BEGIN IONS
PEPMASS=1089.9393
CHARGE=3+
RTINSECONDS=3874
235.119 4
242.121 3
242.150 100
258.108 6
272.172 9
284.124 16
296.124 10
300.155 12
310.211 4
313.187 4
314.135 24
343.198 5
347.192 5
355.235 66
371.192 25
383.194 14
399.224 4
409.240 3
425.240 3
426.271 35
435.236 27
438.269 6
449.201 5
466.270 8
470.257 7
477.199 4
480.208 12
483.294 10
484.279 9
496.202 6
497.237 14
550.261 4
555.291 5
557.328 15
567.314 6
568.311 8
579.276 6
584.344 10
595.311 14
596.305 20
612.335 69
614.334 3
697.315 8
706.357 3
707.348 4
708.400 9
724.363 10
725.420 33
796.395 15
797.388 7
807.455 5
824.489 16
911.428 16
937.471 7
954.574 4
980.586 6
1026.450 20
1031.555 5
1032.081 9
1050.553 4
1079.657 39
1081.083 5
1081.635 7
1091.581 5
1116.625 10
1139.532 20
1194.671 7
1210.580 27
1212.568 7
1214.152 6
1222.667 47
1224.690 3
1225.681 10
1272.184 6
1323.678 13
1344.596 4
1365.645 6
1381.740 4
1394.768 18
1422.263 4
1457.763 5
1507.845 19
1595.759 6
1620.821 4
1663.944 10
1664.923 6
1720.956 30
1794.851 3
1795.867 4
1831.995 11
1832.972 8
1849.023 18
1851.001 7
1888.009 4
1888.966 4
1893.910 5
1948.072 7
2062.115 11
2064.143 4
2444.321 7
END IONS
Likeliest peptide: (+57.02)-LALAGELVPDAVNVQGGVIAEDVRPGLPLAEK (leaning)
Ions assigned: 347.19 = y3; 557.33 = y5; 980.59 = y9; 1079.66 = y10; 1194.67 = y11; 1394.77 = y13; 1507.85 = y14; 1663.94 = y16; 1720.96 = y17; 1849.02 = y18; 1948.07 = y19; 2062.12 = y20; 1031.56 = y20^2; 1081.08 = y21^2; 1116.63 = y22^2; 1272.18 = y25^2; 242.15 = b2; 355.24 = b3; 426.27 = b4; 483.29 = b5; 612.34 = b6; 725.42 = b7; 824.49 = b8; 2444.32 = b24; 1222.67 = b24^2; 807.46 = y8-NH3; 1832.00 = y18-NH3; 1214.15 = b24-NH3^2; 584.34 = a6; 258.11 = internal-AGE; 284.12 = internal-PDA; 300.16 = internal-GEL; 310.21 = internal-LVP; 313.19 = internal-VNV; 371.19 = internal-LAGE; 383.19 = internal-VPDA; 399.22 = internal-GELV; 425.24 = internal-LVPD; 497.24 = internal-PDAVN; 596.31 = internal-PDAVNV

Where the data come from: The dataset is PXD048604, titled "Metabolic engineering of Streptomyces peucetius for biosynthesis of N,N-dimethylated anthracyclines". Biological source: Streptomyces peucetius subsp. caesius. Proteolysis was carried out with trypsin. How were the spectra acquired? On Q Exactive HF, using HCD.